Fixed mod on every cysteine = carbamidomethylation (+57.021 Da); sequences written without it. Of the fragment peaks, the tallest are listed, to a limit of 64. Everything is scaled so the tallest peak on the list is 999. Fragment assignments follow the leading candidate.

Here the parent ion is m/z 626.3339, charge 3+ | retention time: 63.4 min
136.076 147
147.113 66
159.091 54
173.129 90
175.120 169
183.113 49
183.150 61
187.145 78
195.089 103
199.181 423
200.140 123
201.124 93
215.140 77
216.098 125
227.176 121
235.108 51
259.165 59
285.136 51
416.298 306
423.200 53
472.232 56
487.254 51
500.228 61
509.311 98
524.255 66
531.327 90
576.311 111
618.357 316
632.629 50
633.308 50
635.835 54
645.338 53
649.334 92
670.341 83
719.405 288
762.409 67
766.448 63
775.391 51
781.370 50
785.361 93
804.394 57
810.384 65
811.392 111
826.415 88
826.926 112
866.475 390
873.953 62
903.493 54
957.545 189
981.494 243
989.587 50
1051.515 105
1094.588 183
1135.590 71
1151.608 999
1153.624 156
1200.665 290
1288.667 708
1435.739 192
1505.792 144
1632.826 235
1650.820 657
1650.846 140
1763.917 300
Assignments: 175.120 (y1 +R); 416.298 (y3 +KL); 531.327 (y4 +D); 618.357 (y5 +S); 719.405 (y6 +T); 866.475 (y7 +F); 981.494 (y8 +D); 1094.588 (y9 +L); 1151.608 (y10 +G); 576.311 (y10^2); 1288.667 (y11 +H); 1435.739 (y12 +F); 775.391 (y13^2 +N); 1650.820 (y14 +T); 1763.917 (y15 +L); 227.176 (b2 +LL); 200.140 (y3-NH3^2); 635.835 (y11-H2O^2); 1632.826 (y14-H2O); 873.953 (y15-NH3^2); 199.181 (a2); 187.145 (int LT-CO); 195.089 (int HG); 215.140 (int LT); 216.098 (int TN); 285.136 (int FH); 423.200 (int HGLD); 500.228 (int TNFH)
Peptide call: LLTNFHGLDFTSDKLR, probability 0.99
PTMs: none; Chemical formula: C85H133N23O25; Bond coverage: 14 of 15; Taxon: Candida albicans; Precursor neutral mass: 1875.980 Da; Peptide ends: one end was not made by the enzyme; Residues whose order the peaks leave open: K14-L15

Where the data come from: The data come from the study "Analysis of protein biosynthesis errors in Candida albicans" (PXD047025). Sample from Candida albicans. The sample: strain: T0; genotype: wild type; material: cells; medium: YPD; time: exponential phase (OD 1.0-1.5). Digested with trypsin. The data come from Q Exactive.